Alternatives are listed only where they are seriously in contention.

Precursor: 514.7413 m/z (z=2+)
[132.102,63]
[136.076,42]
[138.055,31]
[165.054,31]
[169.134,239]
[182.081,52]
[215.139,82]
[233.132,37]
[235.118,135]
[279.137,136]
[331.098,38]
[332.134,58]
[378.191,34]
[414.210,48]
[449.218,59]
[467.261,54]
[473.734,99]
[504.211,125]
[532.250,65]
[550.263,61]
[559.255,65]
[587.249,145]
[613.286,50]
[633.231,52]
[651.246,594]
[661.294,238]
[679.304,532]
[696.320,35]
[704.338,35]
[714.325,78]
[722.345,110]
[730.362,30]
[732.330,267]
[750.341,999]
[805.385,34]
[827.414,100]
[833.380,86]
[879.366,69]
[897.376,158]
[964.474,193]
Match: HPDVTEAM(+15.99)L
Match probability: 99%
Chemical formula: C43H69N11O16S | Calculated mass: 1027.4644 Da | Precursor mass error: +3.5 ppm | Matched intensity: 62% | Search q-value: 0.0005 | Order not shown by the fragments: H1-P2, D3-V4
Peak assignments: {"132.102": "y1 +L", "279.137": "y2 +M(+15.99)", "235.118": "b2 +HP", "449.218": "b4 +DV", "550.263": "b5 +T", "679.304": "b6 +E", "750.341": "b7 +A", "897.376": "b8 +M(+15.99)", "215.139": "y2-CH4SO", "730.362": "y7-CH4SO", "827.414": "y8-CH4SO", "332.134": "b3-H2O", "532.250": "b5-H2O", "661.294": "b6-H2O", "732.330": "b7-H2O", "833.380": "b8-CH4SO", "879.366": "b8-H2O", "722.345": "a7", "613.286": "internal-PDVTEA"}

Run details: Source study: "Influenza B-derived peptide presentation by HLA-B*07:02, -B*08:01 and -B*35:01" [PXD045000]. The sample originates from Homo sapiens. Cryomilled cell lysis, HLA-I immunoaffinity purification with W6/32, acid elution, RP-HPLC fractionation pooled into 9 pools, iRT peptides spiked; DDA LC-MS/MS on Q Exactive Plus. Sample details: strain: C1R.B*35:01; material: B-lymphoblastoid cells; genotype: transfected with HLA-B*35:01; treatment: uninfected; extract: HLA class I peptides immunopurified with W6/32 antibody; fraction: pool 7. A protease was not used on the sample before the peptides were measured.